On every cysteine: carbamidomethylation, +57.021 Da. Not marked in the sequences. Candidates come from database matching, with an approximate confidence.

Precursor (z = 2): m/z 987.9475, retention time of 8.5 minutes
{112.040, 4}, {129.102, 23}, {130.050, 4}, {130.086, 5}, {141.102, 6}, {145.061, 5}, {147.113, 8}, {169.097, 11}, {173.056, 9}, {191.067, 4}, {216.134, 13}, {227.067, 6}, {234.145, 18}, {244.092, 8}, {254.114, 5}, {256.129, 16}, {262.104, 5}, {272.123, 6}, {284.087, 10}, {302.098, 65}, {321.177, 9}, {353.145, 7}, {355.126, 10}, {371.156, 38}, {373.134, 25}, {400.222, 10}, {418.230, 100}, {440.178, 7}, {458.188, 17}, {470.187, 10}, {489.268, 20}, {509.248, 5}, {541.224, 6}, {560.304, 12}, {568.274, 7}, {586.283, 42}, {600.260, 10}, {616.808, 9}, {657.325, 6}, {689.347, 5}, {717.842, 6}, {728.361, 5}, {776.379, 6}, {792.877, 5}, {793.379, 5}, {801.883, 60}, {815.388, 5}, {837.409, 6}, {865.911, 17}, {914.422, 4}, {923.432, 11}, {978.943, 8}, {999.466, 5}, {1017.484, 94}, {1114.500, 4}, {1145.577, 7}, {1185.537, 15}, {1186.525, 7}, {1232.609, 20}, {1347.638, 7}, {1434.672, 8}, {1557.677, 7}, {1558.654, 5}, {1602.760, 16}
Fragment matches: {"129.10": "y1-H2O", "130.05": "b1", "130.09": "y1-NH3", "141.10": "internal-AP-CO", "145.06": "internal-GS", "147.11": "y1", "169.10": "internal-AP", "173.06": "internal-DG", "216.13": "y2-H2O", "227.07": "b2-H2O", "234.15": "y2", "244.09": "internal-DGA", "254.11": "internal-EAA-H2O", "256.13": "internal-PAS", "272.12": "internal-EAA", "284.09": "b3-H2O", "302.10": "b3", "321.18": "y3", "355.13": "b4-H2O", "371.16": "internal-PASD", "373.13": "b4", "400.22": "y4-H2O", "418.23": "y4", "458.19": "internal-PASDS", "470.19": "b5", "489.27": "y5", "509.25": "y11(2+)", "541.22": "b6", "560.30": "y6", "586.28": "internal-PASDSK", "600.26": "b13(2+)", "616.81": "y13(2+)", "689.35": "y7", "717.84": "y15(2+)", "776.38": "y8", "792.88": "y17-H2O(2+)", "793.38": "y17-NH3(2+)", "801.88": "y17(2+)", "837.41": "y18(2+)", "865.91": "y19(2+)", "914.42": "y20-H2O(2+)", "923.43": "y20(2+)", "978.94": "precursor-H2O(2+)", "999.47": "y11-H2O", "1017.48": "y11", "1145.58": "y12", "1232.61": "y13", "1347.64": "y14", "1434.67": "y15", "1557.68": "b17", "1602.76": "y17"}
Match: (+42.01)-SDGAPASDSKPGSSEAAPSSK
Assignment confidence: 0.99
Chemical formula: C79H127N23O36
Backbone bonds with an ion: 18 of 20
Protein's organism: Homo sapiens
Order taken from the database: P11-S13

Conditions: Organism of origin: Homo sapiens. Peptides were produced with trypsin as the protease. Frag. method: HCD.